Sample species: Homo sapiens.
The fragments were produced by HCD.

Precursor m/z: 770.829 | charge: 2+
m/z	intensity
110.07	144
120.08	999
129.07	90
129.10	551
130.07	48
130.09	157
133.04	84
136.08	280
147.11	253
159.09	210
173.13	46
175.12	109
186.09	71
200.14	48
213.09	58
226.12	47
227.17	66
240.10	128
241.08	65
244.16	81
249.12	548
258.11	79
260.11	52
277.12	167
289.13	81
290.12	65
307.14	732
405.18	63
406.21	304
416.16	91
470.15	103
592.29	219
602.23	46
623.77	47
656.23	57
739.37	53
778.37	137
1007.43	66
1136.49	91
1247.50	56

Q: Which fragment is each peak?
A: 147.11 [y1 +K], 307.14 [y2 +C[Carbamidomethyl]], 406.21 [y3 +V], 592.29 [y4 +W], 778.37 [y5 +W], 1007.43 [y7 +ND], 1136.49 [y8 +E], 277.12 [b2 +FE], 405.18 [b3 +Q], 129.10 [y1-H2O], 130.09 [y1-NH3], 289.13 [y2-H2O], 290.12 [y2-NH3], 623.77 [y9-H2O^2+], 249.12 [a2], 240.10 [int(EQ-H2O)], 258.11 [int(EQ)], 260.11 [int(VC[Carbamidomethyl])], 416.16 [int(NDW)], 120.08 [Imm-F], 133.04 [Imm-C(cam)], 159.09 [Imm-W]

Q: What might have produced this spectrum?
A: FEQENDWWVC[Carbamidomethyl]K [0.99]

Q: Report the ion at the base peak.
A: For m/z 120.08, the assignment is Imm-F: the immonium ion of phenylalanine.

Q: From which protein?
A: Actin-related protein 2/3 complex subunit 1B (ARPC1B, O15143), residues 125 to 135.

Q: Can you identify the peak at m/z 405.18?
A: The peak at m/z 405.18 belongs to b3, i.e. the first 3 residues (FEQ), charge 1+.